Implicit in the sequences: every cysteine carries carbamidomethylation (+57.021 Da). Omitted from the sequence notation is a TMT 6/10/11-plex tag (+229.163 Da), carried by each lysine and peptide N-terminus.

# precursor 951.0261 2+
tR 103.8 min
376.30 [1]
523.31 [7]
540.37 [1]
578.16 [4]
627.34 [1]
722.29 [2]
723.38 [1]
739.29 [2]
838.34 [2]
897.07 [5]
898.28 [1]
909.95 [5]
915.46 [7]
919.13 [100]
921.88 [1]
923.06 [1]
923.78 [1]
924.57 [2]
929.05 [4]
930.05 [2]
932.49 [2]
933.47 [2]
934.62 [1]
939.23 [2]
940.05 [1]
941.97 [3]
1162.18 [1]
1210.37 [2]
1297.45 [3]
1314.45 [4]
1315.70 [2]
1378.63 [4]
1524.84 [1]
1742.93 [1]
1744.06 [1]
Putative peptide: M(+15.99)GAVSGTLTVTDFK, 90%
PTMs: oxidation on M1; Elemental formula: C78[13C]8H143N17[15N]2O26S; Error: -0.3 ppm; Intensity explained: 9%; Bond coverage: 4 of 13; Protein: Phosphatidylinositol-3-phosphate phosphatase MTMR1 (MTMR1, Q13613); Species: Homo sapiens; Measured neutral mass: 1900.038 Da; Peptide ends: one end was not made by the enzyme
Assignments:
523.31 → y2
739.29 → y4
838.34 → y5
1297.45 → y10
941.97 → precursor-H2O 2+

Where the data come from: The sample material stems from Homo sapiens. Sample details: run type: fraction series; material: hiPSC-derived pancreatic endocrine cells and adult pancreatic islets (mixed in TMT pool); extract: basic pH reversed-phase peptide fraction. Digestion enzyme: trypsin. Fragmentation by CID; spectra measured on Orbitrap Fusion. Fragment tolerance: 0.5 m/z.